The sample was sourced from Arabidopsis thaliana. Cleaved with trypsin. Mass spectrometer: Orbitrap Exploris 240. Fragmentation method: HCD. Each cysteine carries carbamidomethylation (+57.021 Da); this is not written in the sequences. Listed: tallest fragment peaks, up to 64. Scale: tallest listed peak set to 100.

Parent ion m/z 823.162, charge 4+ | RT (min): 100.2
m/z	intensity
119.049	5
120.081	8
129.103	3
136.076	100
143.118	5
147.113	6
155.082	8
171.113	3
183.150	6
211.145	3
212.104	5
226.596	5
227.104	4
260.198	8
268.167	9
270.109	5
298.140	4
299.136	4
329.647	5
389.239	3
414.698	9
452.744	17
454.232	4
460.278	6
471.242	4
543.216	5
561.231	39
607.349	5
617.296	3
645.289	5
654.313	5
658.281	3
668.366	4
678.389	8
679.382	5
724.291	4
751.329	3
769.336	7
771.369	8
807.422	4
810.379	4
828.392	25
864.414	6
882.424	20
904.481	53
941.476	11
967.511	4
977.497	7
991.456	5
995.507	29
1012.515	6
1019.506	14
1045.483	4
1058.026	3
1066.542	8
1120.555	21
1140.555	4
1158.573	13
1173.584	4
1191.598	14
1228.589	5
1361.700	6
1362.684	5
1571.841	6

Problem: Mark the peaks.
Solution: 147.113 = y1, 260.198 = y2, 389.239 = y3, 460.278 = y4, 607.349 = y5, 678.389 = y6, 807.422 = y7, 904.481 = y8, 452.744 = y8(2+), 1019.506 = y9, 1120.555 = y10, 1191.598 = y11, 1361.700 = y13, 1571.841 = y15, 1066.542 = y21(2+), 155.082 = b2, 268.167 = b3, 454.232 = b5, 654.313 = b7, 769.336 = b8, 882.424 = b9, 995.507 = b10, 1158.573 = b11, 129.103 = y1-18, 1173.584 = y11-18, 1058.026 = y21-17(2+), 751.329 = b8-18, 864.414 = b9-18, 977.497 = b10-18, 1140.555 = b11-18, 967.511 = a10, 143.118 = LG-28 internal, 171.113 = LG internal, 183.150 = PL-28 internal, 211.145 = PL internal, 212.104 = PGG internal, 227.104 = PE internal, 298.140 = PEA internal, 299.136 = PGGS internal, 561.231 = PGGSFD internal, 645.289 = PEAFAE internal, 120.081 = immonium F, 136.076 = immonium Y

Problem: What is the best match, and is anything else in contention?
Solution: GPLGEAEDLLYPGGSFDPLGLATDPEAFAELK (99%)

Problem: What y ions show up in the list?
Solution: y1, y2, y3, y4, y5, y6, y7, y8, y9, y10, y11, y13, y15 and y21.

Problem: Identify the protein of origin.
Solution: Chlorophyll a-b binding protein 2, chloroplastic (LHCB1.1, P0CJ48), residues 181 to 212 (other genes whose proteins hold it: 7).

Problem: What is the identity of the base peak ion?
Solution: At m/z 136.076: immonium Y, corresponding to the immonium ion of tyrosine.

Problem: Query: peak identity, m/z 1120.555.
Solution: The ion observed at m/z 1120.555 is y10. It represents the last 10 residues (TDPEAFAELK), charge 1+.